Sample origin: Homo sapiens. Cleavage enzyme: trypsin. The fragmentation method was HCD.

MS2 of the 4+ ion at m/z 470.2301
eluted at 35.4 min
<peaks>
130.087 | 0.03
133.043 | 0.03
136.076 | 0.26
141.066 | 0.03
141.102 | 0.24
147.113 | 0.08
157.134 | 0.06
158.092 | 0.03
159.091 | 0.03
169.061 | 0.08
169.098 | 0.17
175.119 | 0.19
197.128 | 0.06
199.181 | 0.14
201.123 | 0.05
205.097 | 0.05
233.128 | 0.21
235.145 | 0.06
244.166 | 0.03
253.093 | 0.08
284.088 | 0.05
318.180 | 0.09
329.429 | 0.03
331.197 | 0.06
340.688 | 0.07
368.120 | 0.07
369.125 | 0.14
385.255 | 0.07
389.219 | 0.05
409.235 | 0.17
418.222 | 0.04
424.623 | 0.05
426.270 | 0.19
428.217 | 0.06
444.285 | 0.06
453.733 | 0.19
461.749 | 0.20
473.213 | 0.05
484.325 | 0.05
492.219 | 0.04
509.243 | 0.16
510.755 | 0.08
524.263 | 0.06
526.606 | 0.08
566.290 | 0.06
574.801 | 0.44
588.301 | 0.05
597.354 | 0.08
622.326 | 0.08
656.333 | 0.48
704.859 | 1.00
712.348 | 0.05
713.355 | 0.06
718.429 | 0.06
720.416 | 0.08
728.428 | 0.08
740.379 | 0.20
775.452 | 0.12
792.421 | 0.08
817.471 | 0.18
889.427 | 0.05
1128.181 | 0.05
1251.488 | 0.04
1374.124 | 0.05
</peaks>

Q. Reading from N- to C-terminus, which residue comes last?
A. Arginine (R)

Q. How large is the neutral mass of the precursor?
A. 1876.891 Da, where the mass equals 4 times (m/z − 1.00728).

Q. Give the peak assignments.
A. 704.859 -> y10++ | 656.333 -> y9++ | 574.801 -> y8++ | 136.076 -> imm Y | 141.102 -> internal PA-CO | 740.379 -> y11++ | 453.733 -> y6++ | 175.119 -> y1 | 169.098 -> internal PA | 169.061 -> b2-H2O | 510.755 -> y7++ | 340.688 -> y4++ | 566.290 -> y8-NH3++ | 524.263 -> y3 | 889.427 -> y6-NH3 | 284.088 -> b3-H2O | 389.219 -> internal PYK | 158.092 -> y1-NH3 | 159.091 -> imm W

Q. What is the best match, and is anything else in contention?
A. EGDPAPYKNPERWYR - 0.99